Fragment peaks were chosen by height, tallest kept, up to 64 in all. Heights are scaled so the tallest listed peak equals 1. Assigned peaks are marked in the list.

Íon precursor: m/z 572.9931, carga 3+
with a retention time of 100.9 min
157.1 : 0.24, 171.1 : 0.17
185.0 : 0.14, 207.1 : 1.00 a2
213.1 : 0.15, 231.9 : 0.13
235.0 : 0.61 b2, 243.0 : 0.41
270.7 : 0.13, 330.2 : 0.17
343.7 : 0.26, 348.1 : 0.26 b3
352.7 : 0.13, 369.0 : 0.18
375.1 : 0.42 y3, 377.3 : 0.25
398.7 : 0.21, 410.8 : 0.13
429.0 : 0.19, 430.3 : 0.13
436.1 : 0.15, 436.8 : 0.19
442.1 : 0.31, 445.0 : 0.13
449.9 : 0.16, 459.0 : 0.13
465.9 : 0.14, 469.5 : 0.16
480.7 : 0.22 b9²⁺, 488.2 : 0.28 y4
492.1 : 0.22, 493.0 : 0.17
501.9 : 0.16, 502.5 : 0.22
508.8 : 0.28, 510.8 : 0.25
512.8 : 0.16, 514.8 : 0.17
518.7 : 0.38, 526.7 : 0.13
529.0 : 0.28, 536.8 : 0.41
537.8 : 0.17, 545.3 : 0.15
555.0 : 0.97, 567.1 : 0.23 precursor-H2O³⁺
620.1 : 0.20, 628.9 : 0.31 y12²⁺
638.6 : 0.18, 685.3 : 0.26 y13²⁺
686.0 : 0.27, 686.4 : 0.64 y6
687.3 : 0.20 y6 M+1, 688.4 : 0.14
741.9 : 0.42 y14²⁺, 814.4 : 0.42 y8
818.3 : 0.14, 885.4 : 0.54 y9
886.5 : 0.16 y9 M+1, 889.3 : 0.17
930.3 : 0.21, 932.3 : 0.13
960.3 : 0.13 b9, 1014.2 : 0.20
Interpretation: SFLLENKAGAPTLISR (99%)
PTMs: none; Molecular formula: C77H129N21O23; Monoisotopic mass: 1715.9570 Da; Precursor mass error: +0.3 ppm; Share of listed intensity explained: 38%; Cleavages seen: 9 of 15; Protein: Ketol-acid reductoisomerase (NADP(+)) (ilvC, Q0KCU2); Position in protein: 289-304; Organism: Cupriavidus necator; Order taken from the database: S1-F2, E5-K7, P11-T12, I14-R16

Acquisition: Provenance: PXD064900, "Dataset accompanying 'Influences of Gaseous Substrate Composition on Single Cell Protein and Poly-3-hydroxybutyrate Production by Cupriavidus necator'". The material is from Cupriavidus necator H16. Cell lysis and trypsin digestion by pressure cycling; nanoLC 240 min on Ultimate 3000 with Orbitrap Fusion Lumos, data-dependent OT-IT acquisition; label-free quantification in Proteome Discoverer. Sample details: strain: H16 (ATCC 17699); material: cell pellet; medium: defined minimal medium DSM 55 modified. Peptides were produced with trypsin as the protease. The measurements were made on Orbitrap Fusion Lumos. Fragments were measured at unit resolution, so match them within 0.5 m/z.